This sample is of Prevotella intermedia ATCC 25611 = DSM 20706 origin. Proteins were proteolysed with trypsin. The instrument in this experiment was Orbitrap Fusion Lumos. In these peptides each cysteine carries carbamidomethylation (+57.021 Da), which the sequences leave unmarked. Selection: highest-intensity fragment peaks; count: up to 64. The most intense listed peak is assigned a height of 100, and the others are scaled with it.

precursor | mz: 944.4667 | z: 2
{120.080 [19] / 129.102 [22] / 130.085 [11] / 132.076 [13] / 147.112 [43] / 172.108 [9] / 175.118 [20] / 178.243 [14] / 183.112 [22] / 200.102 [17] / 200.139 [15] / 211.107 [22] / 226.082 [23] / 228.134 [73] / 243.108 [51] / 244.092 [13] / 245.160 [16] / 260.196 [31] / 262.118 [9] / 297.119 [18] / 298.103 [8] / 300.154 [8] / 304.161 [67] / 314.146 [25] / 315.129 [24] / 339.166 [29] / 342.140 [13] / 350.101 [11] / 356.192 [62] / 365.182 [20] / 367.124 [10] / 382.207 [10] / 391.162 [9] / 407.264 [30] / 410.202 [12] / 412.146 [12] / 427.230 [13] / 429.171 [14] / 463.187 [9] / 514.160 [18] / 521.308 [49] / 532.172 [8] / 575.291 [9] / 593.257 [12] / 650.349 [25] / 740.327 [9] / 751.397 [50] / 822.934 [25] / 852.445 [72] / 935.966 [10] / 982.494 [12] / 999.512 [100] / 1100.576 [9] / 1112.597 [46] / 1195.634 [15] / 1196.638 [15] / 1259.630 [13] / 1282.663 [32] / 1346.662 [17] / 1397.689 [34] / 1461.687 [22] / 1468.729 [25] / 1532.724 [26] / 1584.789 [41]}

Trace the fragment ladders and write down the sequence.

From precursor m/z 944.4667 and charge 2+, the neutral mass comes to 1886.919 Da.

Start at 19.018 (water plus a proton) and follow the y series from the C-terminus:
y1 147.112: +128.094 = K
y2 260.196: +113.084 = L/I
y3 407.264: +147.068 = F
y4 521.308: +114.044 = N
y5 650.349: +129.041 = E
y6 751.397: +101.048 = T
y7 852.445: +101.048 = T
y8 999.512: +147.067 = F
y9 1112.597: +113.085 = L/I
y10 1259.630: +147.033 = M(+15.99)
y11 1346.662: +87.032 = S
y12 1461.687: +115.025 = D
y13 1532.724: +71.037 = A
Going from the last y ion to the whole peptide (MH+): 355.20 = an open gap

b series (read from the N-terminus; start 1.007, a proton):
b2 228.134: +227.127 = a gap consistent with A + R, or L/I + N, or Q + V
b3 356.192: +128.058 = Q
b4 427.230: +71.038 = A

Putting the steps together: <227.127>QADSM[Oxidation]LFTTENFLK. This is not a full sequence. L = Leu or Ile.

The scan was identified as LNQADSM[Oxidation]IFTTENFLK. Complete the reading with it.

227.127 = LN (calculated 227.127)
The whole peptide comes to 1886.908 Da, against 1886.919 measured.

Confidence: fairly confident, 90%
Peaks accounted for: y1 = 147.112; y2 = 260.196; y3 = 407.264; y4 = 521.308; y5 = 650.349; y6 = 751.397; y7 = 852.445; y8 = 999.512; y9 = 1112.597; y10 = 1259.630; y11 = 1346.662; y12 = 1461.687; y13 = 1532.724; b2 = 228.134; b3 = 356.192; b4 = 427.230; y1-H2O = 129.102; y1-NH3 = 130.085; y8-NH3 = 982.494; y10-CH4SO = 1195.634; y11-CH4SO = 1282.663; y12-CH4SO = 1397.689; y13-CH4SO = 1468.729; b2-NH3 = 211.107; b3-NH3 = 339.166; b4-NH3 = 410.202; a2 = 200.139; internal QA-CO = 172.108; internal QA = 200.102; internal EN-H2O = 226.082; internal NQ = 243.108; internal EN = 244.092; internal NF = 262.118; internal NQA = 314.146; internal QAD = 315.129; internal DSM[Oxidation] = 350.101; internal ENF = 391.162; internal NQAD = 429.171; internal DSM[Oxidation]I = 463.187; immonium F = 120.080; y10-CH4SO isotope = 1196.638